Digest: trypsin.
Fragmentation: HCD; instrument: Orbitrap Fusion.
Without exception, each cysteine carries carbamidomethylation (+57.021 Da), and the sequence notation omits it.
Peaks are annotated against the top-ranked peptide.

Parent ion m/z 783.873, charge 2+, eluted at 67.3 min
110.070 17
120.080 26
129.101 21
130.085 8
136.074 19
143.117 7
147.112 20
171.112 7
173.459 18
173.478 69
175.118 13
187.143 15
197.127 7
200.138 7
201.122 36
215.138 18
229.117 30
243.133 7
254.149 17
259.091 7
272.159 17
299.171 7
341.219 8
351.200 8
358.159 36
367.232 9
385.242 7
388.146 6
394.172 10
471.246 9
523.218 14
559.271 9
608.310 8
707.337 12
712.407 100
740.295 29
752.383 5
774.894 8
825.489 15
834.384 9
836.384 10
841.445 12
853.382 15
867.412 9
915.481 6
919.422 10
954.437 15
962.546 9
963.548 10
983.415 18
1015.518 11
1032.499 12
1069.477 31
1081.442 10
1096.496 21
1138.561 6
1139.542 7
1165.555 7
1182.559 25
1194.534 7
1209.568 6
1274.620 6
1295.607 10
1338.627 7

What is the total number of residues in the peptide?
13 residues in total.

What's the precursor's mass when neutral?
It comes to 1565.731 Da, via (m/z − 1.00728) × 2.

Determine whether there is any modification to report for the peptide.
Yes (oxidation on M6).

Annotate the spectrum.
- 147.112: y1
- 394.172: y3
- 523.218: y4
- 707.337: y6
- 836.384: y7
- 983.415: y8
- 1096.496: y9
- 1209.568: y10
- 1338.627: y11
- 229.117: b2
- 358.159: b3
- 471.246: b4
- 129.101: y1-H2O
- 130.085: y1-NH3
- 1032.499: y9-CH4SO
- 1274.620: y11-CH4SO
- 201.122: a2

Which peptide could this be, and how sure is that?
VEEIIM(+15.99)EAIESCK (prob. 99%)